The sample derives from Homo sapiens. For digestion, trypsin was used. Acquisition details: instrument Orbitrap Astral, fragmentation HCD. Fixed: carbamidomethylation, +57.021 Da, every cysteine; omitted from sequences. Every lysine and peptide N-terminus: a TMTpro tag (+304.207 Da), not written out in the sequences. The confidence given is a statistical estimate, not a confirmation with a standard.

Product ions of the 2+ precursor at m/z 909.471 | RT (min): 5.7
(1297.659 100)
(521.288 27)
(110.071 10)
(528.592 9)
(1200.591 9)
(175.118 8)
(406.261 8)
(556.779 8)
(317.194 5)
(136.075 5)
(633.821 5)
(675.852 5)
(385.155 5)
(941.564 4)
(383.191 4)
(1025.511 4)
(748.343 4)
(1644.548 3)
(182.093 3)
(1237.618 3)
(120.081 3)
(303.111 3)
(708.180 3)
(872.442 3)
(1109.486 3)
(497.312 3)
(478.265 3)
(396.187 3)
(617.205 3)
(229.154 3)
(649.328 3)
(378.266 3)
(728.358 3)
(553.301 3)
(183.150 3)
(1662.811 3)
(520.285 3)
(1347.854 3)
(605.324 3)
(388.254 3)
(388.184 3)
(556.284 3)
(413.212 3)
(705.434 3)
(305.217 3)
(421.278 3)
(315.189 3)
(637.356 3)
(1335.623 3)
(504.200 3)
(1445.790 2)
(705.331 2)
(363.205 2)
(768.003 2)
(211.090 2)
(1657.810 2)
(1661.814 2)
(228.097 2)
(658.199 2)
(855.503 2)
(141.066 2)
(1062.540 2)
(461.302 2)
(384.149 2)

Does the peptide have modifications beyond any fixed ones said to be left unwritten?
No.

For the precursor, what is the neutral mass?
M = (m/z − 1.00728) × 2 = 1816.927 Da.

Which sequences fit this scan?
TDPPIIEGNMEAAR (prob. 99%)

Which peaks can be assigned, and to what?
175.118	y1
317.194	y3
748.343	y7
1200.591	y11
1297.659	y12
649.328	y12++
406.261	b1
521.288	b2
941.564	b6
378.266	a1
303.111	int GNM
421.278	int PPII

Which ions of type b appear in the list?
b1, b2 and b6.

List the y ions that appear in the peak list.
y1, y3, y7, y11 and y12.